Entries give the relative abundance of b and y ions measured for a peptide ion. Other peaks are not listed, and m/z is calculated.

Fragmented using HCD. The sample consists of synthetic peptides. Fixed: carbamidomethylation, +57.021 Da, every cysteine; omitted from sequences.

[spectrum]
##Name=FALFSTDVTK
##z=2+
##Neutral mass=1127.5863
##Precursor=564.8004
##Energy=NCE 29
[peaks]
• (147.1128,160) = y1
• (219.1128,999) = b2
• (248.1605,190) = y2
• (332.1969,460) = b3
• (650.3356,320) = y6
• (797.4039,529) = y7
• (910.4880,300) = y8